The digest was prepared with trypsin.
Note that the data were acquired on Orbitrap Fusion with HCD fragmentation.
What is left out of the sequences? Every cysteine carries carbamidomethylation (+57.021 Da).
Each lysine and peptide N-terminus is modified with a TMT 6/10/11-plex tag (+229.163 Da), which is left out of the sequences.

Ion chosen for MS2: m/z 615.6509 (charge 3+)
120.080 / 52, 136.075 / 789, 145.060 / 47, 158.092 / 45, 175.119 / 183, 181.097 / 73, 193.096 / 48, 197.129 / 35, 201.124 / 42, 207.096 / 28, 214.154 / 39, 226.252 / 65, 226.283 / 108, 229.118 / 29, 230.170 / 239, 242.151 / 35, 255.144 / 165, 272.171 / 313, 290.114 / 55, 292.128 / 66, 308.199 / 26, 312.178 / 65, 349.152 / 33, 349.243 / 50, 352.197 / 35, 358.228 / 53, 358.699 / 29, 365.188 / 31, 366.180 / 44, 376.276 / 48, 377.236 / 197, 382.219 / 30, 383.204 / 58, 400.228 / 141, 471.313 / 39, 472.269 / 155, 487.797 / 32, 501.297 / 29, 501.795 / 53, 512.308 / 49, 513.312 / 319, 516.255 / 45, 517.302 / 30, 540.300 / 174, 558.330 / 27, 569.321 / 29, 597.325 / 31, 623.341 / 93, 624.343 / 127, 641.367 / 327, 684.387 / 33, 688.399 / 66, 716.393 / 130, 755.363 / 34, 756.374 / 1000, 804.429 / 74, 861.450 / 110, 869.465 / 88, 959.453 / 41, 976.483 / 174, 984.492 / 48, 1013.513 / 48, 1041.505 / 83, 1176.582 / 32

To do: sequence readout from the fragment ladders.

Precursor m/z 615.6509, charge 3+, neutral mass 1843.931 Da.

y-ion series, C-terminus onward, starting at 19.018 (water plus a proton):
y1 175.119: +156.101 = R
y2 272.171: +97.052 = P
y3 400.228: +128.057 = Q
y4 513.312: +113.084 = L/I
y5 641.367: +128.055 = Q
y6 804.429: +163.062 = Y
y7 861.450: +57.021 = G
y8 976.483: +115.033 = tentatively D
MH+ - last y ion: 868.46 = a gap of unknown composition

Stepping through the b ions from the N-terminus, beginning from a proton (1.007):
b1 377.236: +376.229 = F with the terminal +229.16
b2 540.300: +163.064 = Y
b4 756.374: +216.074 = perhaps D + T, or E + S (order unknown)
b5 869.465: +113.091 = L/I
b6 984.492: +115.027 = tentatively D
b7 1041.505: +57.013 = G

These steps get as far as FY{216.074}L{115.027}GYQLQPR, leaving the gaps open. Leu and Ile weigh the same, so both are written L.

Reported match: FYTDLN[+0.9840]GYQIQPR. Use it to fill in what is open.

TD accounts for the 216.074 gap (calc. 216.075).
N[+0.9840] accounts for the 115.027 gap (calc. 115.027).
The peptide's calculated mass is 1843.931 Da.

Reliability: 0.99
Ion assignments:
F immonium	120.080
Y immonium	136.075
y1-NH3	158.092
y1	175.119
int. DL-CO	201.124
int. QI-CO	214.154
int. DL	229.118
cleaved tag	230.170
int. QI	242.151
y2-NH3	255.144
y2	272.171
int. YQ	292.128
int. GYQ	349.152
a1	349.243
b1	377.236
y3-H2O	382.219
y3-NH3	383.204
y3	400.228
a2	512.308
y4	513.312
b2	540.300
b3-H2O	623.341
y5-NH3	624.343
y5	641.367
b4	756.374
y6	804.429
y7	861.450
b5	869.465
y8-NH3	959.453
y8	976.483
b6	984.492
a7	1013.513
b7	1041.505